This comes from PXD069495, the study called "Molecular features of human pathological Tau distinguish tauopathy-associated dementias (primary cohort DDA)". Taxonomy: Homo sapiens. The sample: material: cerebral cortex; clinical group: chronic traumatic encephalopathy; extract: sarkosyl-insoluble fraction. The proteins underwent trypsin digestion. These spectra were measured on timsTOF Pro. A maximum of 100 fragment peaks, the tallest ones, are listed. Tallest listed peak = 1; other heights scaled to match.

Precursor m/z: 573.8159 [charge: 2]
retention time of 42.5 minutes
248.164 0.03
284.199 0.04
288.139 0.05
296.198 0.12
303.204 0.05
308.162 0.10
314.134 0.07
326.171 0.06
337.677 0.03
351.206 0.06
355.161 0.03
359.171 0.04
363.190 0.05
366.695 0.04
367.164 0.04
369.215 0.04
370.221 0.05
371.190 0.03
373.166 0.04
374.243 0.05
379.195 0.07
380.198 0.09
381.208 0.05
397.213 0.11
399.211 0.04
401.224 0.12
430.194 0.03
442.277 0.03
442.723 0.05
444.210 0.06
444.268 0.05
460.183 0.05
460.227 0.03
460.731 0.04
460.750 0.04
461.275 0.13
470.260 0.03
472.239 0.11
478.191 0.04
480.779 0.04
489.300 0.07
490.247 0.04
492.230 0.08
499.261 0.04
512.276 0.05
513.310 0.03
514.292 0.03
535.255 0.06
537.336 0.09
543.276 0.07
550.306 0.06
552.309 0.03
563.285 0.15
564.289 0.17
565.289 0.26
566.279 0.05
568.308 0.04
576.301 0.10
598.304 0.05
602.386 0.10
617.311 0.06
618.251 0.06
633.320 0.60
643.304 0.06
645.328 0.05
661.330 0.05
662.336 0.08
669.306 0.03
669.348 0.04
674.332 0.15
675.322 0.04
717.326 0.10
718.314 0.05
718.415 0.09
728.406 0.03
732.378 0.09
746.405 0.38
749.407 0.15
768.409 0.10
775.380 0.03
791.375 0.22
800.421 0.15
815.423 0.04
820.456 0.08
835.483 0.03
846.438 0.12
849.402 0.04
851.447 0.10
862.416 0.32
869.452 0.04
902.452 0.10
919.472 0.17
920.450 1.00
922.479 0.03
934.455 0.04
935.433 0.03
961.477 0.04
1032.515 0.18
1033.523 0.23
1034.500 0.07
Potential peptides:
* IIC(+71.04)LGDSAVGK | 99%
PTMs: propionamide on C3
Formula: C49H87N13O16S
Theoretical neutral mass: 1145.6114 Da
Precursor mass error: +5.1 ppm
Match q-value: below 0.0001
Measured neutral mass: 1145.617 Da
Residues the ladder does not order: V9-K11
Peak identities: {"y3+": 303.204, "y7-H2O++": 308.162, "y4+": 374.243, "b3+": 401.224, "y9++": 460.731, "y5+": 461.275, "y6+": 576.301, "y7+": 633.320, "y8-H2O+": 728.406, "y8+": 746.405, "y9-H2O+": 902.452, "y9+": 920.450, "y10+": 1033.523}